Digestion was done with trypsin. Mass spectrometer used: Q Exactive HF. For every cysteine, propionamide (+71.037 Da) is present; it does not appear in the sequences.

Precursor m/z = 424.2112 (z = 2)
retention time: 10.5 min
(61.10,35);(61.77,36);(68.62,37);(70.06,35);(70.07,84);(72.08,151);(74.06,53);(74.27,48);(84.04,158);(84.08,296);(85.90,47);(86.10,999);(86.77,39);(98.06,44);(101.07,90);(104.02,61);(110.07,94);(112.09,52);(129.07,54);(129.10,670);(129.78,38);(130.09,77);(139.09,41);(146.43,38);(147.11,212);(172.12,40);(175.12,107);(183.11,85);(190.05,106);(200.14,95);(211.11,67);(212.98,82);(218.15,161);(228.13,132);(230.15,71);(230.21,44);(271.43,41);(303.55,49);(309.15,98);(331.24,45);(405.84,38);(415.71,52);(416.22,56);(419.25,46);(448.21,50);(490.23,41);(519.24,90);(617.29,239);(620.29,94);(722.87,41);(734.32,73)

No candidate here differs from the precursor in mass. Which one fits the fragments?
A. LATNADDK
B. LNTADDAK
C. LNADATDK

Option B: LNTADDAK. Matched b and y ions per candidate: 3 for A, 7 for B and 4 for C.

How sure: secure
Marked peaks: 74.06 = imm T, 84.08 = imm K-NH3, 86.10 = imm L/I, 129.10 = y1-H2O, 130.09 = y1-NH3, 147.11 = y1, 200.14 = a2, 211.11 = b2-NH3, 218.15 = y2, 228.13 = b2, 448.21 = y4, 519.24 = y5, 620.29 = y6, 734.32 = y7